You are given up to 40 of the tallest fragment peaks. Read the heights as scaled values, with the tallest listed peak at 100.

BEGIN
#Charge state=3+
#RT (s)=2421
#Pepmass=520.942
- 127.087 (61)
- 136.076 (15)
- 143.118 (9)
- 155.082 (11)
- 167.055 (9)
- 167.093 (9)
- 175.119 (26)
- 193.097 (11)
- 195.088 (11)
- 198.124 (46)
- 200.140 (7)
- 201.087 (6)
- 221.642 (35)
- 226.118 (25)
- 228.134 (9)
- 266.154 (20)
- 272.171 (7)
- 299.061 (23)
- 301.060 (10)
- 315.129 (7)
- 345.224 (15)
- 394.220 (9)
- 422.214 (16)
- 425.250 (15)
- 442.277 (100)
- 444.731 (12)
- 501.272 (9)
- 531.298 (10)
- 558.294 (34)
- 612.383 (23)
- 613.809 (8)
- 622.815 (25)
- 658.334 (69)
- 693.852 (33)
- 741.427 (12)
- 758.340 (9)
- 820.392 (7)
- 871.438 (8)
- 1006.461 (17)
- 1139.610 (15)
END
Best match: VQGHPATEEGLPGIR (near certain, 99%)
Molecular formula: C67H109N21O22
Monoisotopic mass: 1559.8056 Da
Matched intensity: 54%
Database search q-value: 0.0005
Neutral mass: 1559.804 Da
Residues whose order the peaks leave open: V1-Q2, G3-H4, P5-E8, G13-I14
Fragment assignments:
175.119	y1
345.224	y3
442.277	y4
221.642	y4^2
612.383	y6
741.427	y7
1139.610	y11
228.134	b2
422.214	b4
820.392	b8
1006.461	b10
693.852	b14^2
425.250	y4-17
200.140	a2
394.220	a4
127.087	int(PG-28)
155.082	int(PG)
167.093	int(GH-28)
195.088	int(GH)

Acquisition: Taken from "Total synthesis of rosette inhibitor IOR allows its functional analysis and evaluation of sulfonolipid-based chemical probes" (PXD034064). The study examines the function and protein binding partners of the bacterial sulfonolipid IOR-1A, an inhibitor of rosette formation in the choanoflagellate Salpingoeca rosetta. Synthetic photoaffinity IOR probes were applied to live cells or lysates of S. rosetta and of the bacteria Algoriphagus machipongonensis and Echinicola pacifica. After UV crosslinking, probe-bound proteins were enriched and identified by chemical proteomics. Proteolytic enzyme: trypsin.